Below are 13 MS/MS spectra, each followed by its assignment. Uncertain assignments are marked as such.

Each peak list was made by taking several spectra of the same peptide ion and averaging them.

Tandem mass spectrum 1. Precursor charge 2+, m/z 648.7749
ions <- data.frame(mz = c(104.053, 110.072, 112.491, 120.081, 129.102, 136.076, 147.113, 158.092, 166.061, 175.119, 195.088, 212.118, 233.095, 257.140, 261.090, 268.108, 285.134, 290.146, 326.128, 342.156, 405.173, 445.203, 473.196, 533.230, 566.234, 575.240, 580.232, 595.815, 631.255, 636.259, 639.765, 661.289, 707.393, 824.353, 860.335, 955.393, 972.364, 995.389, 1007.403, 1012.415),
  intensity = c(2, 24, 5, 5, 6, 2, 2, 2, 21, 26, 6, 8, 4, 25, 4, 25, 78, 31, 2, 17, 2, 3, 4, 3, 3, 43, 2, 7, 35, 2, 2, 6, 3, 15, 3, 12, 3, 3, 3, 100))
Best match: FHGMYQQDDR (confidence 0.99)
Assignments:
  175.119 y1
  290.146 y2
  405.173 y3
  533.230 y4
  661.289 y5
  824.353 y6
  955.393 y7
  1012.415 y8
  575.240 y9^2
  285.134 b2
  342.156 b3
  473.196 b4
  636.259 b5
  1007.403 b8
  158.092 y1-NH3
  995.389 y8-NH3
  566.234 y9-H2O^2
  257.140 a2
  445.203 a4
  639.765 p-H2O^2
  195.088 internal HG
  326.128 internal HGM
  104.053 imm(M)
  110.072 imm(H)
  120.081 imm(F)
  136.076 imm(Y)

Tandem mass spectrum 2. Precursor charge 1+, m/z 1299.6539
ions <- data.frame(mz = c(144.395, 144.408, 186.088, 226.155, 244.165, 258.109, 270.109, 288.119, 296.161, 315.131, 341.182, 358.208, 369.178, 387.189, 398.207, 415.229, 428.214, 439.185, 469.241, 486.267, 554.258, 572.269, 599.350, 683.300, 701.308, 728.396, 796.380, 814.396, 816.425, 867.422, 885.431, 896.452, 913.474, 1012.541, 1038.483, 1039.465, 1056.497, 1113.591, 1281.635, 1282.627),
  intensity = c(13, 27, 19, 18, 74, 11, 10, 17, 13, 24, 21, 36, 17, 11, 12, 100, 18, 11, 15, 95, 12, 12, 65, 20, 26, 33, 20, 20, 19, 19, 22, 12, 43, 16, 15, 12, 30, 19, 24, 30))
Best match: GETVGQELAGNPK (confidence 0.99)
Assignments:
  244.165 y2
  358.208 y3
  415.229 y4
  486.267 y5
  599.350 y6
  728.396 y7
  913.474 y9
  1012.541 y10
  1113.591 y11
  288.119 b3
  387.189 b4
  572.269 b6
  701.308 b7
  814.396 b8
  885.431 b9
  1056.497 b11
  226.155 y2-H2O
  896.452 y9-NH3
  554.258 b6-H2O
  683.300 b7-H2O
  796.380 b8-H2O
  867.422 b9-H2O
  1038.483 b11-H2O
  1039.465 b11-NH3
  1281.635 p-H2O
  1282.627 p-NH3
  186.088 internal GQ
  258.109 internal QE
  315.131 internal GQE
  428.214 internal GQEL

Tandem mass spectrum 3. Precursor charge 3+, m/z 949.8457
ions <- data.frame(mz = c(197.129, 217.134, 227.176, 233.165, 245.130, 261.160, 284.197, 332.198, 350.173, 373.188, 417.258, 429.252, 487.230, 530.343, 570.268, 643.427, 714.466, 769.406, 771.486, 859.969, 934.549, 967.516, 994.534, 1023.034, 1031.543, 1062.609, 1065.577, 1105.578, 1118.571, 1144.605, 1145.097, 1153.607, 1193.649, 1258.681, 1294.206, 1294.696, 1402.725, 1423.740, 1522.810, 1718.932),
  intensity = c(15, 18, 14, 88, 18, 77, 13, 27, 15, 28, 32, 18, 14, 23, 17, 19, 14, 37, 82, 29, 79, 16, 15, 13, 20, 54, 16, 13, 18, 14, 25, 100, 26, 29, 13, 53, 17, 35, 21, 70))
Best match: FIAPLPFQNTPVVETMQYGALLGGKR (confidence 0.99)
Assignments:
  417.258 y4
  530.343 y5
  643.427 y6
  714.466 y7
  771.486 y8
  934.549 y9
  1062.609 y10
  1193.649 y11
  1294.696 y12
  1423.740 y13
  1522.810 y14
  1718.932 y16
  859.969 y16^2
  967.516 y18^2
  1031.543 y19^2
  1153.607 y21^2
  1258.681 y23^2
  261.160 b2
  332.198 b3
  429.252 b4
  1023.034 y19-NH3^2
  1144.605 y21-H2O^2
  1145.097 y21-NH3^2
  233.165 a2
  197.129 internal PV
  217.134 internal PF-CO
  227.176 internal LL
  245.130 internal PF
  284.197 internal LLG
  373.188 internal PFQ
  487.230 internal PFQN

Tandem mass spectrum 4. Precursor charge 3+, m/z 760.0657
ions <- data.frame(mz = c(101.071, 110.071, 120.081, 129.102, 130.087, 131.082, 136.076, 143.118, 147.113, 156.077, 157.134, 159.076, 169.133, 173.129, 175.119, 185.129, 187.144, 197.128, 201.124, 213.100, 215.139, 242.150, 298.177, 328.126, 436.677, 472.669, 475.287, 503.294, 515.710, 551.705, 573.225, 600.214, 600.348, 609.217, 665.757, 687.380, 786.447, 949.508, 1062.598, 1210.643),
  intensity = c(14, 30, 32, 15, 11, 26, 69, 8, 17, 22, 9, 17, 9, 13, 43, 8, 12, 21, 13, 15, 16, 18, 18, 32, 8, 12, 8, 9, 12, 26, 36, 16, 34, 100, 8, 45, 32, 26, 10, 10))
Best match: GALEFSNVHLHNEIIEAGSLK (confidence 0.60)
Assignments:
  147.113 y1
  475.287 y5
  1210.643 y11
  242.150 b3
  129.102 y1-H2O
  130.087 y1-NH3
  101.071 a2
  110.071 imm(H)
  120.081 imm(F)

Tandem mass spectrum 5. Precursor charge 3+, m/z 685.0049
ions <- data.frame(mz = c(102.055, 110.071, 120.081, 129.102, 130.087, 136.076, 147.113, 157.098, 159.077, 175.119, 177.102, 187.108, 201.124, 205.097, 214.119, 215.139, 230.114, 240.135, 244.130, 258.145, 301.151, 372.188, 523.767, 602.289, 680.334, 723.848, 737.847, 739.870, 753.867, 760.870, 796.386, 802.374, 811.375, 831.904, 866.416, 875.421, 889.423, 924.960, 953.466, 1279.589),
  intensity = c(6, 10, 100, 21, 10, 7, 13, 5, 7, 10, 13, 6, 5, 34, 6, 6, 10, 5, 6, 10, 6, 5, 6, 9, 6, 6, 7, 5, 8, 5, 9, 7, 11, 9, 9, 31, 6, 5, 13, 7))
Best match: FGVSAAAAVAVAAGPVEAAEEK and a potassium ion in place of a proton (+37.956 Da), position not fixed by the fragments (confidence 0.90)
Assignments:
  147.113 y1
  1279.589 y13
  760.870 y16^2
  796.386 y17^2
  831.904 y18^2
  875.421 y19^2
  924.960 y20^2
  953.466 y21^2
  205.097 b2
  129.102 y1-H2O
  130.087 y1-NH3
  258.145 y2-H2O
  866.416 y19-H2O^2
  177.102 a2
  157.098 internal GV
  159.077 internal SA
  187.108 internal VS
  214.119 internal AAA
  230.114 internal SAA
  244.130 internal GVS
  301.151 internal SAAA
  102.055 imm(E)
  120.081 imm(F)

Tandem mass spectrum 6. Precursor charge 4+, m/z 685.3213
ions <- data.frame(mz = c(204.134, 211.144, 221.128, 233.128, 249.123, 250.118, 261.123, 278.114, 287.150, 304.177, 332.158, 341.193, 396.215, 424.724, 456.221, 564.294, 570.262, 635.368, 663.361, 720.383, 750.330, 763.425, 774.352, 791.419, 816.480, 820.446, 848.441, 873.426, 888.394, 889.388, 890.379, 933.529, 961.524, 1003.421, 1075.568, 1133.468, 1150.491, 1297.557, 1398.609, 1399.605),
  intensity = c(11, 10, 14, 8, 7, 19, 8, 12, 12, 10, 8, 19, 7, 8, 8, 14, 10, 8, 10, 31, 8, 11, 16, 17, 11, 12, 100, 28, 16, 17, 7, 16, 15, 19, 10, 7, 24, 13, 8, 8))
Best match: FRPYVGAGIN[+0.9840]YTTFFDNGFNDHGK (confidence 0.99)
Assignments:
  204.134 y2
  341.193 y3
  456.221 y4
  570.262 y5
  774.352 y7
  888.394 y8
  1003.421 y9
  1150.491 y10
  1297.557 y11
  1398.609 y12
  750.330 y13^2
  304.177 b2
  564.294 b4
  663.361 b5
  720.383 b6
  791.419 b7
  396.215 b7^2
  848.441 b8
  424.724 b8^2
  961.524 b9
  1133.468 y10-NH3
  287.150 b2-NH3
  635.368 a5
  763.425 a7
  820.446 a8
  933.529 a9
  221.128 internal TF-CO
  233.128 internal PY-CO
  249.123 internal TF
  261.123 internal PY
  889.388 y8 13C
  890.379 y8 13C2
  1399.605 y12 13C

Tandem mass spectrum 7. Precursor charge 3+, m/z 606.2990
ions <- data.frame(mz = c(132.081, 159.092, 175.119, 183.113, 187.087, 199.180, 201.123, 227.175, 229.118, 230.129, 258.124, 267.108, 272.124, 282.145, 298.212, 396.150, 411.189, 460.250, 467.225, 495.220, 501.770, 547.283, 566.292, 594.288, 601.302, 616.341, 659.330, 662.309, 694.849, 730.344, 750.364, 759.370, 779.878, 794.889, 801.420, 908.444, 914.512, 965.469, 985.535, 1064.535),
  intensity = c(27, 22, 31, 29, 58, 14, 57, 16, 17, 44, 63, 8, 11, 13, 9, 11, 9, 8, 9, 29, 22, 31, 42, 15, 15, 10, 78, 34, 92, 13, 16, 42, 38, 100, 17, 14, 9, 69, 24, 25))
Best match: EVAEAWEVLSDEQRR (confidence 0.99)
Assignments:
  175.119 y1
  501.770 y8^2
  566.292 y9^2
  659.330 y10^2
  694.849 y11^2
  759.370 y12^2
  794.889 y13^2
  229.118 b2
  750.364 y12-H2O^2
  282.145 b3-H2O
  411.189 b4-H2O
  201.123 a2
  230.129 internal AW-CO
  258.124 internal AW
  272.124 internal AEA
  159.092 imm(W)

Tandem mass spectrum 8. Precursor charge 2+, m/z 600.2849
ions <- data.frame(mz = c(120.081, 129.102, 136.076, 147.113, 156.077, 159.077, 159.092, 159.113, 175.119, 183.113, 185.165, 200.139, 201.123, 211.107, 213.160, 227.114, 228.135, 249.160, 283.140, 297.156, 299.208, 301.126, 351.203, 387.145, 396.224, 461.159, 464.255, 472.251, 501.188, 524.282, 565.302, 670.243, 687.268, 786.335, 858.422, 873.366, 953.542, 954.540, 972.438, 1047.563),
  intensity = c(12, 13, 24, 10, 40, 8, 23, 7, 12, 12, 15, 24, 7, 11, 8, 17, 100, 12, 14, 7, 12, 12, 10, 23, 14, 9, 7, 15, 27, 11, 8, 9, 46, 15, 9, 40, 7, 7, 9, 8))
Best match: GGIVSVWNC[+57.0215]AH (confidence 0.99)
Assignments:
  156.077 y1
  227.114 y2
  387.145 y3
  501.188 y4
  687.268 y5
  786.335 y6
  873.366 y7
  972.438 y8
  228.135 b3
  670.243 y5-NH3
  396.224 b5-H2O
  200.139 a3
  185.165 internal IV-CO
  213.160 internal IV
  301.126 internal WN
  461.159 internal WNC[+57.0215]
  472.251 internal VSVW
  159.092 imm(W)

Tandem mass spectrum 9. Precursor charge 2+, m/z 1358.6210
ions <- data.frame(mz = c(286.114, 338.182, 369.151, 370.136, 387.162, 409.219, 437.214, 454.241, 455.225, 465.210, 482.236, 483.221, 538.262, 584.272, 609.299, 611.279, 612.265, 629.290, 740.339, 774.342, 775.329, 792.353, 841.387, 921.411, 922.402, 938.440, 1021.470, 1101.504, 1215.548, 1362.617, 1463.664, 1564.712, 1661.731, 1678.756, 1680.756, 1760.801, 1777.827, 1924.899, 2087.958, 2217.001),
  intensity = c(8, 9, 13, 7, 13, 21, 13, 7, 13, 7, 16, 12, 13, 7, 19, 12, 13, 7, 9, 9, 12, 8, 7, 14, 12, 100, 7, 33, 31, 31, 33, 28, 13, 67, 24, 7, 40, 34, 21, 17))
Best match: GGGNTIEYFVNTTFNYPTMAEAYR (confidence 0.99)
Assignments:
  338.182 y2
  409.219 y3
  538.262 y4
  609.299 y5
  740.339 y6
  841.387 y7
  938.440 y8
  1101.504 y9
  1215.548 y10
  1362.617 y11
  1463.664 y12
  1564.712 y13
  1678.756 y14
  1777.827 y15
  1924.899 y16
  2087.958 y17
  2217.001 y18
  286.114 b4
  387.162 b5
  629.290 b7
  792.353 b8
  1661.731 y14-NH3
  369.151 b5-H2O
  370.136 b5-NH3
  482.236 b6-H2O
  483.221 b6-NH3
  611.279 b7-H2O
  612.265 b7-NH3
  774.342 b8-H2O
  775.329 b8-NH3
  921.411 b9-H2O
  922.402 b9-NH3
  1021.470 b10-NH3
  1760.801 b16-H2O

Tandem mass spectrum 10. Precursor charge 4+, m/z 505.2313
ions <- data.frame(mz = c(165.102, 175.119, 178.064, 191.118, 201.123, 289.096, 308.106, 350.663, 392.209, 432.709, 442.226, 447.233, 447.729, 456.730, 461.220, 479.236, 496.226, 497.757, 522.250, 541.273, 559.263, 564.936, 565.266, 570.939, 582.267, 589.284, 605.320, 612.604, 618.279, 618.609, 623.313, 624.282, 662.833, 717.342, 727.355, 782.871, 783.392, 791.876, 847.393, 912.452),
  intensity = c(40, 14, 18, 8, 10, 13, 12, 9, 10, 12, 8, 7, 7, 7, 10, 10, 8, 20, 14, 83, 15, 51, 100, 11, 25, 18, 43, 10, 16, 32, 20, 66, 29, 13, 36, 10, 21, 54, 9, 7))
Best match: FC[+57.0215]QEEDKSTNRPYTSR (confidence 0.99)
Assignments:
  175.119 y1
  623.313 y5
  447.233 y7^2
  497.757 y8^2
  541.273 y9^2
  605.320 y10^2
  662.833 y11^2
  442.226 y11^3
  727.355 y12^2
  791.876 y13^2
  570.939 y14^3
  624.282 y15^3
  308.106 b2
  782.871 y13-H2O^2
  847.393 y14-NH3^2
  289.096 internal C[+57.0215]Q
  447.729 y7^2 13C

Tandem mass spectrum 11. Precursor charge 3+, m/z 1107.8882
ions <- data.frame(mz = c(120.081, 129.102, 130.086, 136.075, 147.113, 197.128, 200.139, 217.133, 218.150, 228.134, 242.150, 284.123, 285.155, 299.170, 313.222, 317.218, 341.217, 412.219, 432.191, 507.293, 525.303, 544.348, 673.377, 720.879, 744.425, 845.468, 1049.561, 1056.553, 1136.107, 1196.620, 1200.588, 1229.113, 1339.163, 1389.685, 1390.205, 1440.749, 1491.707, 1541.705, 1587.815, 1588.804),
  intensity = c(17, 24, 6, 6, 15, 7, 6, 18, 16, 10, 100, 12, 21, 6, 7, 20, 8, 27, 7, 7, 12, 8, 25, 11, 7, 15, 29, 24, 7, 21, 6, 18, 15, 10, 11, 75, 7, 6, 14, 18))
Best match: GAIVGM[+15.9949]TGYGESAPADKLFPFFGFTAENIVAK (confidence 0.90)
Assignments:
  147.113 y1
  218.150 y2
  317.218 y3
  544.348 y5
  744.425 y7
  845.468 y8
  1049.561 y10
  1196.620 y11
  1440.749 y13
  720.879 y13^2
  1587.815 y14
  1056.553 y19^2
  242.150 b3
  341.217 b4
  129.102 y1-H2O
  130.086 y1-NH3
  200.139 y2-H2O
  313.222 a4
  228.134 internal NI
  284.123 internal PAD
  412.219 internal PADK
  525.303 internal PADKL
  120.081 imm(F)
  136.075 imm(Y)
  1588.804 y14 13C

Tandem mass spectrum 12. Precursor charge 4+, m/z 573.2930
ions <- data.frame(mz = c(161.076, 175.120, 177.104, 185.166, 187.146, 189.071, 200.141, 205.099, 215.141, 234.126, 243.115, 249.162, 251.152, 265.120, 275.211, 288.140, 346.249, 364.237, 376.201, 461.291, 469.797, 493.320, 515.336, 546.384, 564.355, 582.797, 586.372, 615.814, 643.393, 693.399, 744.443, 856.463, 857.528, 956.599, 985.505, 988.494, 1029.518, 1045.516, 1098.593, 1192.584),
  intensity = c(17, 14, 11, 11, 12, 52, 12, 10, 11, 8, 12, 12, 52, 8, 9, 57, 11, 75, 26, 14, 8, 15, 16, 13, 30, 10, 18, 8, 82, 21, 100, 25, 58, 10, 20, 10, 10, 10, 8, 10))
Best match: FGPQIRNDTYLEYEAFAKK (confidence 0.99)
Assignments:
  275.211 y2
  346.249 y3
  493.320 y4
  564.355 y5
  693.399 y6
  856.463 y7
  985.505 y8
  1098.593 y9
  205.099 b2
  1029.518 b9
  1192.584 b10
  177.104 a2

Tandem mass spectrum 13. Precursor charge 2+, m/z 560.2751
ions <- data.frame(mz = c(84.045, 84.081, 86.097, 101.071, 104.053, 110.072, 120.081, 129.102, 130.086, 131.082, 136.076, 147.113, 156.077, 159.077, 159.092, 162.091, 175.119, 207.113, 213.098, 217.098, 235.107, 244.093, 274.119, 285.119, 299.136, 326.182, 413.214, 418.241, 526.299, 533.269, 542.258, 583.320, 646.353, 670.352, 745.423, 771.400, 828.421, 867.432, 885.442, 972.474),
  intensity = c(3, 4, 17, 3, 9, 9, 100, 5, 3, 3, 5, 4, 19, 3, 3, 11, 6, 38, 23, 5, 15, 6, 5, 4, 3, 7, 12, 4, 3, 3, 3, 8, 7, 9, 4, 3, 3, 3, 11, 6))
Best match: FSGGTSGLSIGH (confidence 0.99)
Assignments:
  156.077 y1
  213.098 y2
  326.182 y3
  413.214 y4
  526.299 y5
  583.320 y6
  670.352 y7
  771.400 y8
  828.421 y9
  885.442 y10
  972.474 y11
  235.107 b2
  867.432 y10-H2O
  217.098 b2-H2O
  274.119 b3-H2O
  207.113 a2
  131.082 internal GT-CO
  159.077 internal GT
  86.097 imm(L/I)
  110.072 imm(H)
  120.081 imm(F)

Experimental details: Species: Escherichia coli. The fragments were produced by HCD.